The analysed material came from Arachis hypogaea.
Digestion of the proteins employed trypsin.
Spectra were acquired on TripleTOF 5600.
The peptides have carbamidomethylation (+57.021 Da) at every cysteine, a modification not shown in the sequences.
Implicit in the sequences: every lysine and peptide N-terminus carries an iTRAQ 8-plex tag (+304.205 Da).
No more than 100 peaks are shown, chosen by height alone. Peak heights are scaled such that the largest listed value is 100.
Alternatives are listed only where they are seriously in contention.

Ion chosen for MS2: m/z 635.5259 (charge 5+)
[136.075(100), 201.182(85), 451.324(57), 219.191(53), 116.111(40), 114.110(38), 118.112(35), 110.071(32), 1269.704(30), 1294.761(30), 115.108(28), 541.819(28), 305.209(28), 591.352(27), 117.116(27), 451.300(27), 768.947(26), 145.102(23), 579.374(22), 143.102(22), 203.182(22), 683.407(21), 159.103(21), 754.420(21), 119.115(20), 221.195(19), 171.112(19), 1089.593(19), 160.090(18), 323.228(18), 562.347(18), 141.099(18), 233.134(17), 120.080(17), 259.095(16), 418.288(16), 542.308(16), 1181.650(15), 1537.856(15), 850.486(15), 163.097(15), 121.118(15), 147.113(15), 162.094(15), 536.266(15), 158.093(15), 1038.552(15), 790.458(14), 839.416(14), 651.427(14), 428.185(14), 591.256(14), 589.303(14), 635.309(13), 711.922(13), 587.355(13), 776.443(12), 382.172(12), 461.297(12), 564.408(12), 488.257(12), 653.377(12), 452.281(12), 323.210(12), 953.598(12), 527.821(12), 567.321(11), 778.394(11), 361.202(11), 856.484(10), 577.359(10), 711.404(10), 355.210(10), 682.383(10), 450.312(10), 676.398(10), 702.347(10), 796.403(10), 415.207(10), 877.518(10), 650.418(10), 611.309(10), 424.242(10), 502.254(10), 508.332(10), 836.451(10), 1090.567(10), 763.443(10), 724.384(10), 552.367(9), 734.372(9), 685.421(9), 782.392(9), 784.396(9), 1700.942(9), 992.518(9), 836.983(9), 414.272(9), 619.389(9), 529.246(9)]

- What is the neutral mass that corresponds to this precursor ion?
  In daltons, 3172.593, from (m/z − 1.00728) × 5.

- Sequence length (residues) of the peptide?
  A total of 21 residues.

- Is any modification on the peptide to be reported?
  No, none to report.

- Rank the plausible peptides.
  {"KSEEALVGNYAPTGGDYYAQK": "99%"}

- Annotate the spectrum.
  114.110 is reporter, 115.108 is reporter, 116.111 is reporter, 117.116 is reporter, 118.112 is reporter, 119.115 is reporter, 121.118 is reporter, 136.075 is imm. Y, 305.209 is cleaved tag, 428.185 is PTGGD internal, 451.324 is y1, 541.819 is b4++, 562.347 is y2-NH3, 577.359 is b5++, 579.374 is y2, 650.418 is y3, 683.407 is b7++, 702.347 is y10++, 711.922 is b8++, 768.947 is b9++, 850.486 is b10++, 877.518 is b11-NH3++, 953.598 is b3, 1090.567 is b16-H2O++

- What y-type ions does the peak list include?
  y1, y2, y3 and y10.

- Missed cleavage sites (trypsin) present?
  1 in total, after K1.

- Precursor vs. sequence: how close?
  -27.6 ppm, based on a calculated m/z of 635.5435.